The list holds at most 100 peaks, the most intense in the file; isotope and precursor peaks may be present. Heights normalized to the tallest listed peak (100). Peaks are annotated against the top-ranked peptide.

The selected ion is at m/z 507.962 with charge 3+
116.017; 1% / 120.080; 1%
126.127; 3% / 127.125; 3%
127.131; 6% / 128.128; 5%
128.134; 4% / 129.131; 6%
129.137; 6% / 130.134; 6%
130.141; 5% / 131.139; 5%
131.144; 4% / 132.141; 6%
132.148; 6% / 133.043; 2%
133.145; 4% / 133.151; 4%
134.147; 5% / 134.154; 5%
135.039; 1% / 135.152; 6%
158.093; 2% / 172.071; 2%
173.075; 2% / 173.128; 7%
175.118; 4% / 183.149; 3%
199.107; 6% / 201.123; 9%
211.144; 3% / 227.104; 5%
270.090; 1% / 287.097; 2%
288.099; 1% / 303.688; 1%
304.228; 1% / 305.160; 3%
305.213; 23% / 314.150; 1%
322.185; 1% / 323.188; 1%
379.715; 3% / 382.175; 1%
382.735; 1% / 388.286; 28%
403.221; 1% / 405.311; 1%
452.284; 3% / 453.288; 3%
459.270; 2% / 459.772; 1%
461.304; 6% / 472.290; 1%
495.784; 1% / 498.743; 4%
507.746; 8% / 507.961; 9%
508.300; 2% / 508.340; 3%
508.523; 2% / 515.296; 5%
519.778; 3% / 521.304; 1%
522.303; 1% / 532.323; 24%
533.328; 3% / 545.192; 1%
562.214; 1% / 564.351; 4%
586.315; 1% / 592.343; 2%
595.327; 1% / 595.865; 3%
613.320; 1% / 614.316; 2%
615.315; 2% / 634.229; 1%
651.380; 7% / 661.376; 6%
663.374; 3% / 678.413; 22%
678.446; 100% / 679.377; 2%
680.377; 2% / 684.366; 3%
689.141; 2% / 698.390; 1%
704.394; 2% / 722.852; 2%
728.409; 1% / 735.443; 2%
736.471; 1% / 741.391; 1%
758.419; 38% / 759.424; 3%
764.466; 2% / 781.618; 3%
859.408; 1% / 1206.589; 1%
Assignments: 175.118 -> y(1)+ +R; 322.185 -> y(2)+ +F; 532.323 -> y(4)+ +PL; 661.376 -> y(5)+ +E; 758.419 -> y(6)+ +P; 379.715 -> y(6)++; 595.865 -> y(7)++ +K(tmtpro); 201.123 -> b(2)+ +LS; 764.466 -> b(4)+ +MK(tmtpro); 382.735 -> b(4)++; 495.784 -> b(6)++ +PE; 158.093 -> y(1)-NH3+; 305.160 -> y(2)-NH3+; 515.296 -> y(4)-NH3+; 741.391 -> y(6)-NH3+; 314.150 -> b(3)-H2O+; 592.343 -> b(8)-NH3++; 173.128 -> a(2)+; 736.471 -> a(4)+; 507.961 -> precursor+++; 651.380 -> internal-SMK(tmtpro); 120.080 -> Imm-F; 305.213 -> whole tag; 126.127 -> reporter; 127.125 -> reporter; 127.131 -> reporter; 128.128 -> reporter; 128.134 -> reporter; 129.131 -> reporter; 129.137 -> reporter; 130.134 -> reporter; 130.141 -> reporter; 131.139 -> reporter; 131.144 -> reporter; 132.141 -> reporter; 132.148 -> reporter; 133.145 -> reporter; 133.151 -> reporter; 134.147 -> reporter; 134.154 -> reporter; 135.152 -> reporter; 508.300 -> precursor+++ M+1; 533.328 -> y(4)+ M+1; 759.424 -> y(6)+ M+1
Candidate sequences:
1) LSMK(tmtpro)PEPLFR [high, 99%]
Molecular formula: C64[13C]7H117N15[15N]2O17S
Monoisotopic mass: 1520.8710 Da
Matched intensity: 49%
Bonds covered: 7 of 9

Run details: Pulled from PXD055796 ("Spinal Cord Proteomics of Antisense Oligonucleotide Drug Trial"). Sample origin: Homo sapiens. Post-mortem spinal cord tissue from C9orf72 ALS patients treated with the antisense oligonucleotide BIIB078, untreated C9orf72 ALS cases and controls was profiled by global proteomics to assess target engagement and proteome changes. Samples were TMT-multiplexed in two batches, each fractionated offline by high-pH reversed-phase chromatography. Sample conditions: run type: fraction series; material: spinal cord tissue; extract: high-pH reversed-phase peptide fraction; fraction: 05. The digest was prepared with trypsin. The mass spectrometer used was Orbitrap Astral, with HCD as the fragmentation method.